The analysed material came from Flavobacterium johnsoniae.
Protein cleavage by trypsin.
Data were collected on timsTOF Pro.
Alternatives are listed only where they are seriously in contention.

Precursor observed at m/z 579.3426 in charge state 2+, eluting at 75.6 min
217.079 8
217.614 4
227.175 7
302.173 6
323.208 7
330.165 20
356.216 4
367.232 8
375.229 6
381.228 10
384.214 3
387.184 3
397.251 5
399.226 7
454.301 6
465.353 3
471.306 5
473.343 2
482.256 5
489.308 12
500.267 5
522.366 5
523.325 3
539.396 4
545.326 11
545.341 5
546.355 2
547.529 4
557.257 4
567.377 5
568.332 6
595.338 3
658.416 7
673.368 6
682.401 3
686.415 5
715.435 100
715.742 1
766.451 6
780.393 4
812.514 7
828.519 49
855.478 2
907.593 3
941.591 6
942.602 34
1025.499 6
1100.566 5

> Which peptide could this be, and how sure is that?
- SELLGLGLLDK (firm, 99%)

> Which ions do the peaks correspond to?
715.435 = y7, 828.519 = y8, 330.165 = b3, 545.326 = y5, 217.079 = b2, 399.226 = int GLLD, 658.416 = y6, 227.175 = int LL, 375.229 = y3, 941.591 = y9, 302.173 = a3, 482.256 = b5-H2O, 500.267 = b5, 471.306 = y9 2+, 356.216 = int ELL, 595.338 = b6-H2O